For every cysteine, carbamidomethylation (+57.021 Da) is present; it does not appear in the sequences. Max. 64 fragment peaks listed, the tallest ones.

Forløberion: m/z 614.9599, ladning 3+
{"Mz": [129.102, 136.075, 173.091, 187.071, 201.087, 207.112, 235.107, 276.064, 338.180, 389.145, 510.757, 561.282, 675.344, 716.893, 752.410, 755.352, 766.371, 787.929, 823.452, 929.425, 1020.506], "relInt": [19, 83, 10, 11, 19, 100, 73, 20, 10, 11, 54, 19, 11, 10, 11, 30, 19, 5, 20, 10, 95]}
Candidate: AYVCDLTPEQAKEYR
Conf.: 0.90
Modified residues: only the fixed ones
Calculated mass: 1841.8618 Da
Error: -2.1 ppm
Bond coverage: 6 of 14
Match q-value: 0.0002
Source protein: Glutamine--tRNA ligase (glnS, Q88IU5)
Precursor neutral mass: 1841.858 Da
Order not fixed by the main ion series: A1-Y2, D5-L6, P8-E13, Y14-R15
Peak annotations: 136.075 (imm Y), 207.112 (a2+), 235.107 (b2+), 276.064 (internal CD), 338.180 (y2+), 389.145 (internal CDL), 510.757 (y8++), 561.282 (y9++), 675.344 (y11++), 755.352 (y12++), 1020.506 (y8+)

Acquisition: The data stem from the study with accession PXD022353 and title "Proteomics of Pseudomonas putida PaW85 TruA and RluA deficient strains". Species sampled: Pseudomonas putida KT2440. Sample details: strain: PaW85 (KT2440 isogenic); material: whole cells; genotype: wild type; medium: M9 glucose + casamino acids; time: mid-log phase. Digestion: trypsin. The instrument in this experiment was LTQ Orbitrap XL.